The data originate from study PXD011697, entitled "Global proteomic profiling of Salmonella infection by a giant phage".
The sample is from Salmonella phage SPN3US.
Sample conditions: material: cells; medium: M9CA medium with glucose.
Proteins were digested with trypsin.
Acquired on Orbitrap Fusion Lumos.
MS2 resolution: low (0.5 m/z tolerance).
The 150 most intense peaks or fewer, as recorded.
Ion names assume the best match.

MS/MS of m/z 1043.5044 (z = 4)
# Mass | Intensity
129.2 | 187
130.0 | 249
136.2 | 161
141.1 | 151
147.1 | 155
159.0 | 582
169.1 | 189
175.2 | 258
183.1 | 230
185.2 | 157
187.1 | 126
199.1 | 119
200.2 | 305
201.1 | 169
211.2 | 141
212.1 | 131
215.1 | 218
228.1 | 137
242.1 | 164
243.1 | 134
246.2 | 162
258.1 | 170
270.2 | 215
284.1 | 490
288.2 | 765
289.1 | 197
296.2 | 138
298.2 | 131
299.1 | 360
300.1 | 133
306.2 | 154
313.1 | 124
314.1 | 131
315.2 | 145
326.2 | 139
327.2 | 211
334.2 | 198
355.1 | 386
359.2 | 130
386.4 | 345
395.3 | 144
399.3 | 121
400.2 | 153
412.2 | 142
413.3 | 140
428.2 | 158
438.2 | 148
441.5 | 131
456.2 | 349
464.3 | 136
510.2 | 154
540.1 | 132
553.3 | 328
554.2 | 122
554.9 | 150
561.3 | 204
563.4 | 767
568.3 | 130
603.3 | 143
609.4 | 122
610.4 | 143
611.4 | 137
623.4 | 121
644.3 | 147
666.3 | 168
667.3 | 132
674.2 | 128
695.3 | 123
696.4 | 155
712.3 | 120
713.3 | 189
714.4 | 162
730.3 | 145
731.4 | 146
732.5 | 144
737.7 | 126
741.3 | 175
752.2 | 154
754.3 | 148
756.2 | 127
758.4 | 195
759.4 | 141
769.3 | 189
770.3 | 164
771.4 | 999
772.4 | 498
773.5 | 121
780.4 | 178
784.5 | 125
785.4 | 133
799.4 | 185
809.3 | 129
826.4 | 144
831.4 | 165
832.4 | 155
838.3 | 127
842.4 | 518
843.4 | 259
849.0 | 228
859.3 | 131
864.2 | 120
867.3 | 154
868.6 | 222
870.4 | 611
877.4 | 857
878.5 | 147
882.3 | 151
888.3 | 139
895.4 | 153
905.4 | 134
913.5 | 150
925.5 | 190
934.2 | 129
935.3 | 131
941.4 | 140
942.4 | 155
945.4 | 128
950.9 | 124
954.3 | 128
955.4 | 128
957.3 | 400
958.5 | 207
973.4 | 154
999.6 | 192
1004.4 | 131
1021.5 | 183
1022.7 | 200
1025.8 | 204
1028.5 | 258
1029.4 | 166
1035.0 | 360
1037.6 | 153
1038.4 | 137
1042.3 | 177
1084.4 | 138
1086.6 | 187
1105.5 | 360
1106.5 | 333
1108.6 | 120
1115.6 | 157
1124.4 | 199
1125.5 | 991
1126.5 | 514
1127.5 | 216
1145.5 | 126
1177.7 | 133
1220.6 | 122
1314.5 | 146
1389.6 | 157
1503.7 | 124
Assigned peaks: 175.2: y(1), 242.1: a(2), 270.2: b(2), 288.2: y(2), 299.1: a(3), 327.2: b(3), 386.4: y(7)++, 438.2: b(4)-H2O, 456.2: b(4), 553.3: b(5), 554.2: b(5) M+1, 561.3: y(5), 563.4: y(11)++, 674.2: y(6), 769.3: b(7), 771.4: y(7), 772.4: y(7) M+1, 784.5: b(14)++, 809.3: b(8)-NH3, 826.4: b(8), 842.4: y(8), 843.4: y(8) M+1, 849.0: b(15)++, 905.4: b(16)++, 955.4: b(9)-H2O, 957.3: y(9), 958.5: y(9) M+1, 973.4: b(9), 1028.5: y(10), 1029.4: y(10) M+1, 1125.5: y(11), 1126.5: y(11) M+1, 1220.6: y(12)-H2O
Peptide call: LRGEPSEGM[Oxidation]LC[Carbamidomethyl]SFSELGISDDHSGIIELPADAPLGTDIR [very strong]
Formula: C177H284N48O64S2
Monoisotopic mass: 4169.9885 Da
Backbone bonds with an ion: 19 of 38
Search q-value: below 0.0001
Measured neutral mass: 4169.988 Da